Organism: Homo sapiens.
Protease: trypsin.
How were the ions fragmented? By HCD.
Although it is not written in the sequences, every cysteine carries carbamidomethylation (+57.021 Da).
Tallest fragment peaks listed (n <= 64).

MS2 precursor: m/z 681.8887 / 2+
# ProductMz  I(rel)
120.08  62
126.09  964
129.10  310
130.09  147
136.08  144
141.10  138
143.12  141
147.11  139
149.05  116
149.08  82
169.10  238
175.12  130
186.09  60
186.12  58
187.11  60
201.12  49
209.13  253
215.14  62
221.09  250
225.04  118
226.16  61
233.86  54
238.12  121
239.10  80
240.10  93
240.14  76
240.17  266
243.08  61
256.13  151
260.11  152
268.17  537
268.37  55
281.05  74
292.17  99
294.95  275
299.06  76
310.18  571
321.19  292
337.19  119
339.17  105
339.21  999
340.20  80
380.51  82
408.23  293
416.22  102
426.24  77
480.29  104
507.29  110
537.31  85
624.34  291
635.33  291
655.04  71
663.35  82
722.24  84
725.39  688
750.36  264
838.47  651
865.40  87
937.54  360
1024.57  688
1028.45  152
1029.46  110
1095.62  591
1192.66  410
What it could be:
* K(ac)PASVITSGGIYK (tentative)
* (ac)-KPASVITSGGIYK (doubtful)
Taxon: Homo sapiens; Neutral mass: 1361.763 Da
Fragment assignments for the leading candidate:
m/z 126.09: immonium K(ac)-NH3
m/z 129.10: y1-H2O
m/z 130.09: y1-NH3
m/z 136.08: immonium Y
m/z 141.10: internal-PA-CO
m/z 143.12: a1
m/z 147.11: y1
m/z 169.10: internal-PA
m/z 187.11: internal-SV
m/z 215.14: internal-IT
m/z 238.12: internal-PAS-H2O
m/z 240.17: a2
m/z 256.13: internal-PAS
m/z 268.17: b2
m/z 292.17: y2-H2O
m/z 310.18: y2
m/z 321.19: b3-H2O
m/z 339.21: b3
m/z 408.23: b4-H2O
m/z 426.24: b4
m/z 480.29: y4
m/z 507.29: b5-H2O
m/z 537.31: y5
m/z 624.34: y6
m/z 725.39: y7
m/z 838.47: y8
m/z 937.54: y9
m/z 1024.57: y10
m/z 1192.66: y12